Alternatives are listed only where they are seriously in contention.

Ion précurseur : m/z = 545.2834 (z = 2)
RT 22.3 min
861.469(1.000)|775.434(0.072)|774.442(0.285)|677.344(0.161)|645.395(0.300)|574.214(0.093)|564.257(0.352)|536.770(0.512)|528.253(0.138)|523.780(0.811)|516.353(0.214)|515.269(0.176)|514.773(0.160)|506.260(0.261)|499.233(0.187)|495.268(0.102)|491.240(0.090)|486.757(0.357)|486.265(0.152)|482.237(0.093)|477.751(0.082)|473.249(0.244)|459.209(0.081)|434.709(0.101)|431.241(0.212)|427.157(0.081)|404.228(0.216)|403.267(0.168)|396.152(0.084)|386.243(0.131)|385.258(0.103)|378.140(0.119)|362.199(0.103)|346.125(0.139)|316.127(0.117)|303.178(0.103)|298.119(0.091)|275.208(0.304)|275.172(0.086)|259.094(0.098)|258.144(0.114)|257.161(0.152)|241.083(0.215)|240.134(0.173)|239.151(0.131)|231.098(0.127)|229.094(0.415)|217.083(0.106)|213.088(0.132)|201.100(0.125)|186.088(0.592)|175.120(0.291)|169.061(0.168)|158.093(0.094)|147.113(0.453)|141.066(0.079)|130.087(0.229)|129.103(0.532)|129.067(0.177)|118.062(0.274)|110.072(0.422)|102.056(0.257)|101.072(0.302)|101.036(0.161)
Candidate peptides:
1. [Carbamyl]-GQSEEIQKK (near certain, 99%)
Modified residues: carbamylation on the N-terminus | Calculated monoisotopic mass: 1088.5462 Da | Taxon: Homo sapiens | Neutral mass: 1088.552 Da | Stretches of unproven order: none
Marked peaks:
147.113: y1
275.208: y2
403.267: y3
516.353: y4
645.395: y5
774.442: y6
861.469: y7
431.241: y7 2+
495.268: y8 2+
101.036: b1
229.094: b2
316.127: b3
574.214: b5
129.103: y1-H2O
130.087: y1-NH3
385.258: y3-H2O
386.243: y3-NH3
486.265: y8-H2O 2+
486.757: y8-NH3 2+
298.119: b3-H2O
427.157: b4-H2O
201.100: a2
536.770: parent-NH3 2+
346.125: int SEE
459.209: int SEEI
101.072: imm. Q
102.056: imm. E

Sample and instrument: Taxon: Homo sapiens. Experimental condition: material: cell line; strain: TYKNU. The proteins had been digested by trypsin. Fragmented using HCD.